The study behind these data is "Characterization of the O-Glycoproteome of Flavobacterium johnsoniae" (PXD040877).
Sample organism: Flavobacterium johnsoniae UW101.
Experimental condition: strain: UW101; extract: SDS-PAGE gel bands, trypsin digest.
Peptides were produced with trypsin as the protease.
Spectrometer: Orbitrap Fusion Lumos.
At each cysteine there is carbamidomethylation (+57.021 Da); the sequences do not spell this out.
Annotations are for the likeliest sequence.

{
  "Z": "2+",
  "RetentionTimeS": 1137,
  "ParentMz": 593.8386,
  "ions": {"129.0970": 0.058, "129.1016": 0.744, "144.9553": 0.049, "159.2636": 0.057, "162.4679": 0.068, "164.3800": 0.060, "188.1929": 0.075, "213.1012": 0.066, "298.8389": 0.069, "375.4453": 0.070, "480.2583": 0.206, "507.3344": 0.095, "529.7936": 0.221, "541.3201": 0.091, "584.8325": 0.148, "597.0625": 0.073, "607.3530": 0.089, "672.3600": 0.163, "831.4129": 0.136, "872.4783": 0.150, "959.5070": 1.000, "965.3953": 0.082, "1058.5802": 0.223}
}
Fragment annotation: 541.32 y4, 672.36 y5 +M, 872.48 y7 +SL, 959.51 y8 +S, 480.26 y8^2+, 1058.58 y9 +V, 529.79 y9^2+, 129.10 y1-18, 584.83 precursor-18^2+
Putative IDs:
1) KVSSLMTHRK (0.99)
PTMs: none | Formula: C50H91N17O14S | Monoisotopic mass: 1185.6652 Da | Backbone bonds with an ion: 5 of 9 | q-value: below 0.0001 | Protein match: Hemolysin (Fjoh_0419, A5FMX1) | Residues: 193-202 | Neutral mass: 1185.663 Da